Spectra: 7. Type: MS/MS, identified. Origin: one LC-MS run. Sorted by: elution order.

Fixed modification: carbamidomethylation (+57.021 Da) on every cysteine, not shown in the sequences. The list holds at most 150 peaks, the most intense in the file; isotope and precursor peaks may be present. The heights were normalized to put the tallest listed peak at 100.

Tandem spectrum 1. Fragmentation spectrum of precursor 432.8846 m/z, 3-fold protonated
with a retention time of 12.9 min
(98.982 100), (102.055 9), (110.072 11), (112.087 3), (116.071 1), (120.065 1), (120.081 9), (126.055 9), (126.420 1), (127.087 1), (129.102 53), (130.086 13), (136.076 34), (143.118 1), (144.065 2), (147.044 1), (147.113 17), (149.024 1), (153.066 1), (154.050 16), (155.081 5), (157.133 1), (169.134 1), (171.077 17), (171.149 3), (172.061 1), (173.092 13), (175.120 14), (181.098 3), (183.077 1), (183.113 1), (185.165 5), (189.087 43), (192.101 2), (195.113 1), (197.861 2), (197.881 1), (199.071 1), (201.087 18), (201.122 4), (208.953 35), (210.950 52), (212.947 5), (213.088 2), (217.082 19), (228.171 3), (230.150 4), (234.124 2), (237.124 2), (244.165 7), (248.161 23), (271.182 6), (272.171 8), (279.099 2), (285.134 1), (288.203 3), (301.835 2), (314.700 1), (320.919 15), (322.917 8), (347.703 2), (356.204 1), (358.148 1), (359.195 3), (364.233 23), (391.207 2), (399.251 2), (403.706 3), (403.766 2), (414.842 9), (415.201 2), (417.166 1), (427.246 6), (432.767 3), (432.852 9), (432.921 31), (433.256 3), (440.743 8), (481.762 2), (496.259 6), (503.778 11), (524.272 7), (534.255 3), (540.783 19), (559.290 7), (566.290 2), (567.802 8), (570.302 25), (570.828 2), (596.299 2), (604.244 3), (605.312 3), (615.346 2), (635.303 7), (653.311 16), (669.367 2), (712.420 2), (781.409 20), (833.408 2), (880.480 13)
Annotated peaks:
102.055	Imm-E
116.071	y(2)-NH3++
120.081	Imm-F
129.102	y(1)-H2O+
130.086	y(1)-NH3+
147.113	y(1)+
189.087	a(2)+
199.071	b(2)-H2O+
217.082	b(2)+
230.150	y(2)-H2O+
248.161	y(2)+
359.195	y(3)-H2O+
391.207	y(6)++
417.166	b(4)+
440.743	y(7)++
496.259	y(8)-H2O++
524.272	y(4)+
534.255	internal KEFE
540.783	y(9)++
596.299	y(10)-H2O++
605.312	y(10)++
635.303	y(5)-H2O+
653.311	y(5)+
781.409	y(6)+
880.480	y(7)+
Suggested sequence: SEAEVKEFETK, probability 90%
PTMs: none
Protein match: Translationally-controlled tumor protein homolog (SMACR_08885, A0A8S9A393)
Observed mass: 1295.632 Da
Order taken from the database: A3-E4, F8-E9

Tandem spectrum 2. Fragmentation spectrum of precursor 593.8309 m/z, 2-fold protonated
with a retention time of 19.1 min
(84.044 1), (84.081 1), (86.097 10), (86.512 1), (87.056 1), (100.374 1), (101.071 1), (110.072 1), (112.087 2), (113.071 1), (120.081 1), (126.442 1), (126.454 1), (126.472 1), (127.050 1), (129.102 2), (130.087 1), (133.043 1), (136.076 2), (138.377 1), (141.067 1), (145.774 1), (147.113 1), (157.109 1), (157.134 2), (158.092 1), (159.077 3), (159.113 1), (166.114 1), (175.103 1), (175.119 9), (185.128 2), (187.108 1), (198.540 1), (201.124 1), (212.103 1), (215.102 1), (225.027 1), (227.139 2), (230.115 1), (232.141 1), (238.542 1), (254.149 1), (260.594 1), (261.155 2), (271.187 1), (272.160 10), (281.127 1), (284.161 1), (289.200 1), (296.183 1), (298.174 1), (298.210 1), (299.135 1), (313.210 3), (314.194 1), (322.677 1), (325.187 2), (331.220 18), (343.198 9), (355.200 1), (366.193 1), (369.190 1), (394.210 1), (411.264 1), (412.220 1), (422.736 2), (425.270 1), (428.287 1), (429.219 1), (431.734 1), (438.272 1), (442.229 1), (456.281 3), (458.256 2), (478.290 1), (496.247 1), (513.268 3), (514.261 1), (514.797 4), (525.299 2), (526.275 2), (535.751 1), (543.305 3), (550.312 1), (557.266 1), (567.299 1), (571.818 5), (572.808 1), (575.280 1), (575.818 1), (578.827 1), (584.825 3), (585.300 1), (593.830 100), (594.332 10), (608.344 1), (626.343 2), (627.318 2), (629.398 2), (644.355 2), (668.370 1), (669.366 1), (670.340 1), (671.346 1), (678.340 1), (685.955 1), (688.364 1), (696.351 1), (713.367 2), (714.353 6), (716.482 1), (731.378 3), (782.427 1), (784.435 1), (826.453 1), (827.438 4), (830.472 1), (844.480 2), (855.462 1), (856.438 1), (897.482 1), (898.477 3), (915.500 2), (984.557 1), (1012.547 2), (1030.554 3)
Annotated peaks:
86.097	Imm-L/I
112.087	Imm-R-NH3
141.067	b(2)-H2O+
157.109	y(1)-H2O+
157.134	internal AL-CO
158.092	y(1)-NH3+
159.077	b(2)+
175.119	y(1)+
185.128	internal AL
201.124	internal LS
254.149	b(3)-H2O+
272.160	b(3)+
298.210	internal LAL
313.210	y(2)-H2O+
314.194	y(2)-NH3+
322.677	y(5)++
325.187	b(4)-H2O+
331.220	y(2)+
343.198	b(4)+
366.193	y(6)++
369.190	internal PDR
422.736	y(7)++
428.287	a(5)+
429.219	y(3)-NH3+
438.272	b(5)-H2O+
456.281	b(5)+
458.256	y(8)++
514.797	y(9)++
525.299	b(6)-H2O+
526.275	y(4)-NH3+
550.312	y(10)++
584.825	precursor-H2O++
593.830	precursor++
594.332	precursor++ isotope
627.318	y(5)-NH3+
644.355	b(7)+
713.367	y(6)-H2O+
714.353	y(6)-NH3+
731.378	y(6)+
826.453	y(7)-H2O+
827.438	y(7)-NH3+
856.438	b(9)+
897.482	y(8)-H2O+
898.477	y(8)-NH3+
915.500	y(8)+
1012.547	b(10)+
Suggested sequence: SALALSTPDRR, probability 99%
PTMs: none
Protein match: UDENN domain-containing protein (SMACR_09128, A0A8S8ZGG5)
Observed mass: 1185.647 Da
Order taken from the database: P8-D9

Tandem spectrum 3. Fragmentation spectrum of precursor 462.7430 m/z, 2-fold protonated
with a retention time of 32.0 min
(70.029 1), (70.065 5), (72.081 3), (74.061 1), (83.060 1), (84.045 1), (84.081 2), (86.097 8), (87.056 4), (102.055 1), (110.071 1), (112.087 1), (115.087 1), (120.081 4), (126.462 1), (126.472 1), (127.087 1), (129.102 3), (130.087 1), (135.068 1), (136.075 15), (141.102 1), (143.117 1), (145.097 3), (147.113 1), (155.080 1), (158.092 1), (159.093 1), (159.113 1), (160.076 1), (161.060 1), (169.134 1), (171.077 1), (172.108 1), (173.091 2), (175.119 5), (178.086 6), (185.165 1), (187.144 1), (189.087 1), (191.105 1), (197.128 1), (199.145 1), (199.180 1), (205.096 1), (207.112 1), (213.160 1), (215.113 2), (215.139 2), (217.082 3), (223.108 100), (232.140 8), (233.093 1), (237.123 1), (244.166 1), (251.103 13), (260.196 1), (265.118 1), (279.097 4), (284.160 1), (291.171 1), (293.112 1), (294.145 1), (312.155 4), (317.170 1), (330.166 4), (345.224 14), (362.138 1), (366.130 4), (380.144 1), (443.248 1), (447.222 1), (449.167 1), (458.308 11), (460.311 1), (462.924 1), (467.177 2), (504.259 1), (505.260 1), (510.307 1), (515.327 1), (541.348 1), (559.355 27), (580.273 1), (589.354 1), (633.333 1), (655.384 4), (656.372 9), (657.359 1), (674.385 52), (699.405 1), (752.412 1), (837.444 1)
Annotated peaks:
74.061	Imm-T
86.097	Imm-L/I
112.087	Imm-R-NH3
136.075	Imm-Y
158.092	y(1)-NH3+
175.119	y(1)+
187.144	internal TL-CO
189.087	internal DT-CO
197.128	internal TL-H2O
215.113	y(2)-NH3+
215.139	internal TL
217.082	internal DT
223.108	a(2)+
232.140	y(2)+
233.093	b(2)-H2O+
251.103	b(2)+
279.097	internal YD
312.155	internal DTL-H2O
330.166	internal DTL
345.224	y(3)+
362.138	internal YDT-H2O
366.130	b(3)+
380.144	internal YDT
443.248	internal DTLI
449.167	b(4)-H2O+
458.308	y(4)+
467.177	b(4)+
541.348	y(5)-H2O+
559.355	y(5)+
656.372	y(6)-H2O+
657.359	y(6)-NH3+
674.385	y(6)+
837.444	y(7)+
Suggested sequence: SYDTLIGR, probability 99%
PTMs: none
Observed mass: 923.471 Da
Order taken from the database: none

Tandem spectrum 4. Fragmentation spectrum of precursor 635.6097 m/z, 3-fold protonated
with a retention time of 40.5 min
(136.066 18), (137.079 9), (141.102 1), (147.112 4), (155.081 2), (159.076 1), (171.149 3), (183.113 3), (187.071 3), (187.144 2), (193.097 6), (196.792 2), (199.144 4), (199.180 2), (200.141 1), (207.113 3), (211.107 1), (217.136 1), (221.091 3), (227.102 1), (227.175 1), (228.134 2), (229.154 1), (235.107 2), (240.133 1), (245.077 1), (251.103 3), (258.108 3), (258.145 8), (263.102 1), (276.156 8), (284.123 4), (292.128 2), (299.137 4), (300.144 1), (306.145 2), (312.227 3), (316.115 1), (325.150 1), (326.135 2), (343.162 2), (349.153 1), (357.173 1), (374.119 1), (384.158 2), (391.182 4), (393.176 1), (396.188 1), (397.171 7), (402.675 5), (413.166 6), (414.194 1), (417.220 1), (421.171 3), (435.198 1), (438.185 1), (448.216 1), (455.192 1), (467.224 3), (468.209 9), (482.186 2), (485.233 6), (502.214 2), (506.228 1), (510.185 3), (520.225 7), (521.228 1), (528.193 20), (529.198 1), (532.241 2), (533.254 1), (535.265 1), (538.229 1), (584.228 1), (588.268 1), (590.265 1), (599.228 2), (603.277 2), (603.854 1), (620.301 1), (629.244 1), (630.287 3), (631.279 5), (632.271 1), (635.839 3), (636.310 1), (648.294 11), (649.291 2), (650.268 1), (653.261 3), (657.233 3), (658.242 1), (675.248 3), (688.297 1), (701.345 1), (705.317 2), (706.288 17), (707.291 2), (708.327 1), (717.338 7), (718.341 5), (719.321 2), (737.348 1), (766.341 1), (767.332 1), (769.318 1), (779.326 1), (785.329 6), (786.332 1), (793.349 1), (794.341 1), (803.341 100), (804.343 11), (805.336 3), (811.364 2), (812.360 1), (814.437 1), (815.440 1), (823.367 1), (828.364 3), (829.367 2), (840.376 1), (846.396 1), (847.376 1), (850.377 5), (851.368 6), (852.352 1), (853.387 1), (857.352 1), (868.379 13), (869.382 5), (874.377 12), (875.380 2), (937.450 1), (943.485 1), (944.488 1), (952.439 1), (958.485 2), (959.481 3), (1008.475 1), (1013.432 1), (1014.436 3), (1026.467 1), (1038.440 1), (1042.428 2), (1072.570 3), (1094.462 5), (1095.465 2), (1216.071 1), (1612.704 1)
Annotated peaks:
147.112	y(1)+
155.081	internal PG
159.076	internal DA-CO
187.071	internal DA
193.097	internal YG-CO
200.141	a(2)+
207.113	internal AY-CO
211.107	b(2)-NH3+
221.091	internal YG
228.134	b(2)+
235.107	internal AY
245.077	internal ED
258.108	internal DAA
258.145	y(2)-H2O+
276.156	y(2)+
284.123	internal PGE
292.128	internal GYA
306.145	internal AAY
316.115	internal GEE
325.150	b(3)-H2O+
326.135	b(3)-NH3+
343.162	b(3)+
357.173	internal VDAA
374.119	internal EED
384.158	internal YYG
391.182	y(3)+
396.188	b(4)-H2O+
397.171	b(4)-NH3+
413.166	internal PGEE
414.194	b(4)+
421.171	internal DAAY
455.192	internal AYYG
467.224	b(5)-H2O+
468.209	b(5)-NH3+
485.233	b(5)+
502.214	y(4)-H2O+
520.225	y(4)+
521.228	y(4)+ isotope
528.193	internal PGEED
529.198	internal PGEED isotope
620.301	a(6)+
630.287	b(6)-H2O+
648.294	b(6)+
657.233	internal PGEEDE
658.242	internal PGEEDE isotope
706.288	y(6)+
707.291	y(6)+ isotope
785.329	y(7)-H2O+
786.332	y(7)-H2O+ isotope
793.349	b(7)-H2O+
794.341	b(7)-NH3+
803.341	y(7)+
804.343	y(7)+ isotope
811.364	b(7)+
812.360	b(7)+ isotope
850.377	b(8)-H2O+
857.352	y(8)-NH3+
868.379	b(8)+
869.382	b(8)+ isotope
874.377	y(8)+
875.380	y(8)+ isotope
1013.432	b(9)-H2O+
1094.462	y(10)+
1095.465	y(10)+ isotope
Suggested sequence: QVDAAYYGYAPGEEDEK, probability 99%
PTMs: none
Protein match: Pre-mRNA-splicing factor ISY1 (SMACR_01343, A0A8S8ZYF9)
Observed mass: 1903.807 Da
Order taken from the database: Q1-V2, G12-E13

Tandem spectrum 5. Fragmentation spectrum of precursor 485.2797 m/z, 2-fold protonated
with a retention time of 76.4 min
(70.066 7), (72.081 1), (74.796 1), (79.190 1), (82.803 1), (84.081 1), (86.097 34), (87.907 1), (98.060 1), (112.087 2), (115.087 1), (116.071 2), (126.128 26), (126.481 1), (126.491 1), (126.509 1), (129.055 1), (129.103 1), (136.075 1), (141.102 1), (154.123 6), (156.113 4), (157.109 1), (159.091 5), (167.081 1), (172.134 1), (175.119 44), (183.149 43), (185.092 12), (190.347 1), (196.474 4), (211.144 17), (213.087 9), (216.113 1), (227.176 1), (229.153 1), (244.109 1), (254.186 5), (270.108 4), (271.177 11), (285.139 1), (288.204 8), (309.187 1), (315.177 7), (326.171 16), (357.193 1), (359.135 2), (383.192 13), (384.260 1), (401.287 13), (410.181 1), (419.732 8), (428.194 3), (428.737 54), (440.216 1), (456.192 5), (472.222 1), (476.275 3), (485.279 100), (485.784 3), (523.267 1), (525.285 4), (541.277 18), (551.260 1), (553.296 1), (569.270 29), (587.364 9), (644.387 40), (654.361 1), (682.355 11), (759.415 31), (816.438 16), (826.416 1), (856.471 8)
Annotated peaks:
70.066	Imm-P
86.097	Imm-L/I
112.087	Imm-R-NH3
157.109	y(1)-H2O+
175.119	y(1)+
183.149	a(2)+
211.144	b(2)+
227.176	internal LL
271.177	y(2)-NH3+
288.204	y(2)+
359.135	internal PTC
384.260	y(3)-NH3+
401.287	y(3)+
419.732	y(7)-H2O++
428.737	y(7)++
456.192	internal PPTC
472.222	internal PTCL
476.275	precursor-H2O++
485.279	precursor++
485.784	precursor++ isotope
541.277	a(5)+
551.260	b(5)-H2O+
569.270	b(5)+
654.361	a(6)+
682.355	b(6)+
759.415	y(6)+
856.471	y(7)+
Suggested sequence: IPPTCLLR, probability 90%
PTMs: only the fixed ones
Protein match: Uncharacterized protein (SMACR_08091, A0A8S8ZSR4)
Observed mass: 968.545 Da
Order taken from the database: P3-C5

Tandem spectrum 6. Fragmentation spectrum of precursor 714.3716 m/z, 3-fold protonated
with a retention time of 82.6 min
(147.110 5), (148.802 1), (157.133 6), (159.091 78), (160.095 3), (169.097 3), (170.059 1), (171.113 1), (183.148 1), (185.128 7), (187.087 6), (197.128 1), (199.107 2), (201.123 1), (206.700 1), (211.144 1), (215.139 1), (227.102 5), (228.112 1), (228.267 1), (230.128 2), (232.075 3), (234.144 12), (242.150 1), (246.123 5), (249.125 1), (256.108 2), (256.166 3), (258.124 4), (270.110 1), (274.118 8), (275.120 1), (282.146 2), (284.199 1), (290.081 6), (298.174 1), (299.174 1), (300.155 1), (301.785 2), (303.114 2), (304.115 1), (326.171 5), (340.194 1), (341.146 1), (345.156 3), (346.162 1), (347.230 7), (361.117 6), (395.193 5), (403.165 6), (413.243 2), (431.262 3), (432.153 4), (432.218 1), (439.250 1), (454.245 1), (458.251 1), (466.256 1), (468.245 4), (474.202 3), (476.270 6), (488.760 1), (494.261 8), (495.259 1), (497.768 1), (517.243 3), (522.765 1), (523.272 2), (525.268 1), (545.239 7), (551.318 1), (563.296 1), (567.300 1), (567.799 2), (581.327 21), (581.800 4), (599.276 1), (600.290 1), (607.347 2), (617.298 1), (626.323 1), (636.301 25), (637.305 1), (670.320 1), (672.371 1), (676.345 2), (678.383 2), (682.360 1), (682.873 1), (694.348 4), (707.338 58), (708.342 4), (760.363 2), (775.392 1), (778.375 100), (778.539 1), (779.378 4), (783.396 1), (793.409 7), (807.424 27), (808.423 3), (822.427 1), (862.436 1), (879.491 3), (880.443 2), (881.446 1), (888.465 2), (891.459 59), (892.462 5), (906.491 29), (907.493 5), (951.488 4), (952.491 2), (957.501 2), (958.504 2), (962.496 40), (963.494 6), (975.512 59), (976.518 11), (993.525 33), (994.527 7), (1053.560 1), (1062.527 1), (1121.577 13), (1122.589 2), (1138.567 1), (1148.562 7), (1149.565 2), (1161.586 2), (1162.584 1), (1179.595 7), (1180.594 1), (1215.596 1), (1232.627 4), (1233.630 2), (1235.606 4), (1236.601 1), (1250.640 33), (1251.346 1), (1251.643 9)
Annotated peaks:
157.133	internal AI-CO
159.091	Imm-W
160.095	Imm-W isotope
169.097	internal PA
171.113	internal PT-CO
183.148	a(2)+
185.128	internal AI
199.107	internal PT
201.123	internal LS
211.144	b(2)+
227.102	internal PE
230.128	y(4)-NH3++
232.075	internal AC
234.144	y(2)+
246.123	internal SW-CO
256.108	internal SW-H2O
256.166	internal AIA
258.124	internal WA
274.118	internal SW
275.120	internal SW isotope
282.146	internal PTT-H2O
284.199	a(3)+
290.081	internal CE
300.155	internal PTT
303.114	internal AAC
304.115	internal AAC isotope
326.171	internal PEV
345.156	internal SWA
346.162	internal SWA isotope
347.230	y(3)+
361.117	internal ACE
395.193	internal PAPE
403.165	internal CEL
413.243	b(4)+
432.153	internal AACE
468.245	internal PTTPA
474.202	internal ACEL
476.270	y(4)+
494.261	internal PAPEV
581.327	b(6)+
636.301	y(5)+
637.305	y(5)+ isotope
670.320	internal PEVSWA
678.383	b(7)+
707.338	y(6)+
708.342	y(6)+ isotope
760.363	y(7)-H2O+
778.375	y(7)+
779.378	y(7)+ isotope
807.424	b(8)+
808.423	b(8)+ isotope
891.459	y(8)+
892.462	y(8)+ isotope
906.491	b(9)+
907.493	b(9)+ isotope
962.496	y(9)+
963.494	y(9)+ isotope
975.512	b(10)-H2O+
976.518	b(10)-H2O+ isotope
993.525	b(10)+
994.527	b(10)+ isotope
1161.586	b(11)-H2O+
1162.584	b(11)-H2O+ isotope
1179.595	b(11)+
1180.594	b(11)+ isotope
1232.627	b(12)-H2O+
1233.630	b(12)-H2O+ isotope
1235.606	y(11)+
1236.601	y(11)+ isotope
1250.640	b(12)+
1251.643	b(12)+ isotope
Suggested sequence: IPTTPAPEVSWAIAACELSK, probability 99%
PTMs: only the fixed ones
Protein match: Histone deacetylase domain-containing protein (SMACR_07369, A0A8S8ZS87)
Observed mass: 2140.093 Da
Order taken from the database: I1-P2, P5-A6, S19-K20

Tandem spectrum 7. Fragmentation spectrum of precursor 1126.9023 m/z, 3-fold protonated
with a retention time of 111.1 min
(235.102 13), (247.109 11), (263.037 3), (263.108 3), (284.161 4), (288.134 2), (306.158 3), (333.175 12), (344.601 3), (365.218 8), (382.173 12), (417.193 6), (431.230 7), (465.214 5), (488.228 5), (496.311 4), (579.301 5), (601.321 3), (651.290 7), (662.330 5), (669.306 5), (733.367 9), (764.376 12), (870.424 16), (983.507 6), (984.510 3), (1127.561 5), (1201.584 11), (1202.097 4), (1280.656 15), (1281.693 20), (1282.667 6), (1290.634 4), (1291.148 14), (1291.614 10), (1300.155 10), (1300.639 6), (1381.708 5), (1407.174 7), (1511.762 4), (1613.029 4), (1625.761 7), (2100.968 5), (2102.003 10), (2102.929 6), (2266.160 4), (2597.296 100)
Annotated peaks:
235.102	b(2)+
284.161	internal PVS
288.134	internal WT
333.175	y(3)+
382.173	b(3)+
496.311	internal PVSVL
651.290	b(5)-H2O+
662.330	y(6)+
669.306	b(5)+
733.367	y(7)+
764.376	b(6)-H2O+
870.424	y(8)+
983.507	y(9)+
984.510	y(9)+ isotope
1290.634	y(24)-NH3++
1381.708	y(13)+
2102.003	y(19)+
2597.296	y(24)+
Suggested sequence: YAFWTIPVSVLSQNFDETPSLLHATLDGEK, probability 90%
PTMs: none
Protein match: Glutamate--tRNA ligase, mitochondrial (SMACR_01900, A0A8S8ZYM0)
Observed mass: 3377.685 Da
Order taken from the database: Y1-A2, W4-T5, P7-L11, S12-E17, T18-L21, T25-D27, G28-K30

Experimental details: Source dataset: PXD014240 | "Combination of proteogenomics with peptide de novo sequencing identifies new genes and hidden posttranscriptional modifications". Sampled organism(s): Sordaria macrospora. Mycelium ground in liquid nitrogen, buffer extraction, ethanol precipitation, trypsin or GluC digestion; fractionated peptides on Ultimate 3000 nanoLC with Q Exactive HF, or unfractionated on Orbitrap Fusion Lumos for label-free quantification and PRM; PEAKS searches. Sample conditions: strain: R19027 (wild type); genotype: wild type; genome: PRJNA391581; material: mycelium; time: 7 days; medium: BMM liquid medium; method: trypsin digestion, pH 8. Peptides were produced with trypsin as the protease.